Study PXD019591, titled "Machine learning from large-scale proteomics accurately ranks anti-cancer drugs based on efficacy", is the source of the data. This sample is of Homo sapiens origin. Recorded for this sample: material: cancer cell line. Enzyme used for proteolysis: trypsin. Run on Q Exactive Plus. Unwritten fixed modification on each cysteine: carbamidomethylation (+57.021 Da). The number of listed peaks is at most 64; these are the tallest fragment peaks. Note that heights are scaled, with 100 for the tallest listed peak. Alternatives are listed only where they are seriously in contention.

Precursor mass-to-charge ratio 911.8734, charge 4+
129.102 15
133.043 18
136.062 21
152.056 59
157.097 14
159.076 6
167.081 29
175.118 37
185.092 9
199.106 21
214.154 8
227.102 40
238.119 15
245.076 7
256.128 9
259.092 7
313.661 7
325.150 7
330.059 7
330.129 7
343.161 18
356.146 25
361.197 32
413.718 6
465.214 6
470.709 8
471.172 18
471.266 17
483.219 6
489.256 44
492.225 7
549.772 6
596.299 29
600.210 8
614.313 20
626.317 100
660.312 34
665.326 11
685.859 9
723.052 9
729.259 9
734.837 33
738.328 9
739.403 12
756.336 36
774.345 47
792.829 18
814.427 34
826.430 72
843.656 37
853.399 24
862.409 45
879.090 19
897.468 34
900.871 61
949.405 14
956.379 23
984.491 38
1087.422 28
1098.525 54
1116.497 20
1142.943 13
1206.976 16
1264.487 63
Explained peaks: y(1) +R 175.118 | y(2) +W 361.197 | y(3) +Q 489.256 | y(4) +H 626.317 | y(4)^2+ 313.661 | y(5) +I 739.403 | y(6) +S 826.430 | y(6)^2+ 413.718 | y(7) +A 897.468 | y(8) +S 984.491 | y(9)^2+ +N 549.772 | y(12)^2+ +DY(ph)Q 792.829 | y(14)^2+ +SE 900.871 | y(17)^2+ +DEE 1087.422 | y(20)^3+ +PEE 843.656 | b(2) +TG 159.076 | b(3) +P 256.128 | b(7) 614.313 | b(8) +C 774.345 | b(12) 1116.497 | y(15)-H2O^2+ 956.379 | y(18)-H2O^2+ 1142.943 | b(3)-H2O 238.119 | b(6)-H2O 483.219 | b(7)-H2O 596.299 | b(8)-H2O 756.336 | int PS-CO 157.097 | int PS-H2O 167.081 | int PS 185.092 | int PT 199.106 | int PE 227.102 | int ED 245.076 | int EE 259.092 | int GPTS 343.161 | int PEE 356.146 | int PEED 471.172 | int PEEDE 600.210 | int PEEDEE 729.259 | immonium C(cam) 133.043
Peptide call: TGPTSGLCPSASPEEDEESEDY(ph)QNSASIHQWR
Confidence in the match: 0.80
Competing matches: TGPTSGLCPSASPEEDEES(ph)EDYQNSASIHQWR, probability 0.20
Measured neutral mass: 3643.464 Da